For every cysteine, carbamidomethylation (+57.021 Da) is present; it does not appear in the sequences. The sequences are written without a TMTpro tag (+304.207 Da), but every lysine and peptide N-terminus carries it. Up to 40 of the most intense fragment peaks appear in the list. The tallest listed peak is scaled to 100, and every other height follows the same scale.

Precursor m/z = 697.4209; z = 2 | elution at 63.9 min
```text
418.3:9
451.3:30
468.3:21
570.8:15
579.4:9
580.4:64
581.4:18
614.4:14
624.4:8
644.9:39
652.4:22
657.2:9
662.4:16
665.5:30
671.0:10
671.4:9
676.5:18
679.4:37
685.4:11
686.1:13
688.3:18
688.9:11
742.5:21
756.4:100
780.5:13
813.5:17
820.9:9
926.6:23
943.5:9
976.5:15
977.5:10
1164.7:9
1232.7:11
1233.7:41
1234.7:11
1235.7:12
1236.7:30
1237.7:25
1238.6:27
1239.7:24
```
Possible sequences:
1. YLAGAYK 99%
Chemical formula: C54[13C]14H106N10[15N]4O16
Theoretical neutral mass: 1392.8262 Da
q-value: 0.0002
Species: Streptomyces formicae
Neutral mass: 1392.827 Da
Assigned peaks:
mz,ion
451.3,y1
614.4,y2
685.4,y3
742.5,y4
813.5,y5
926.6,y6
468.3,b1
581.4,b2
652.4,b3
780.5,b5
943.5,b6
624.4,a3
688.3,precursor-H2O++

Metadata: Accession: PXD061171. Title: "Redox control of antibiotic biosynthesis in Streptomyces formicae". The sample was obtained from Streptomyces formicae. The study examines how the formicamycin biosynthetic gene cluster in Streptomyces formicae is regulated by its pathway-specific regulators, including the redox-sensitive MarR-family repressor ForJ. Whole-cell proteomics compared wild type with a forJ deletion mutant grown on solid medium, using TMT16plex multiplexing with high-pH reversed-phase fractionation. Sample conditions: material: whole-cell biomass; medium: SFM agar; time: 5 days growth. Peptides were produced with trypsin as the protease. Precursors were fragmented using CID; instrument: Orbitrap Eclipse. Fragments were measured at unit resolution, so match them within 0.5 m/z.